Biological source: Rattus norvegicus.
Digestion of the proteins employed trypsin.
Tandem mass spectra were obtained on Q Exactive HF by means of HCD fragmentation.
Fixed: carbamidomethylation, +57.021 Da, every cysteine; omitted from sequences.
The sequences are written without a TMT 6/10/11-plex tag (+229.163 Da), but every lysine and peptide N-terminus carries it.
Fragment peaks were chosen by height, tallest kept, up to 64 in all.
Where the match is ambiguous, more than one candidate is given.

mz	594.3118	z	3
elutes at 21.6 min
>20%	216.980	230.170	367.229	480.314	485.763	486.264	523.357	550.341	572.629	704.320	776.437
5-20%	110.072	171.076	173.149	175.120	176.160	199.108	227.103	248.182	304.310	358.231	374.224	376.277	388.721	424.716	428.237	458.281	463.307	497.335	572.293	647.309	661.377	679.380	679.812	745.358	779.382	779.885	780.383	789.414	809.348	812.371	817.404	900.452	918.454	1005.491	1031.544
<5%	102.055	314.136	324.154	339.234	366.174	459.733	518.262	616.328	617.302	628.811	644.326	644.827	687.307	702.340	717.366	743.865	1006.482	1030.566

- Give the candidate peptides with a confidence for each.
  QCEGITSPESSK
P(correct): 99%
Alternative assignments: nothing close

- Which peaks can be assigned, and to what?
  [(102.055, "immonium E"), (230.170, "intact tag"), (314.136, "internal SPE"), (358.231, "b1"), (376.277, "y1"), (388.721, "y5^2+"), (463.307, "y2"), (518.262, "b2"), (550.341, "y3"), (647.309, "b3"), (661.377, "y4-H2O"), (679.380, "y4"), (687.307, "b4-NH3"), (704.320, "b4"), (776.437, "y5"), (789.414, "a5"), (817.404, "b5"), (900.452, "b6-H2O"), (918.454, "b6"), (1005.491, "b7")]

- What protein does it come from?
  Protein phosphatase methylesterase 1 (Ppme1, Q4FZT2), residues 237 to 248.

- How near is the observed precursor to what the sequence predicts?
  We calculate m/z 594.3099, so the error is +3.2 ppm.

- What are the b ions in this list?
  b1, b2, b3, b4, b5, b6 and b7.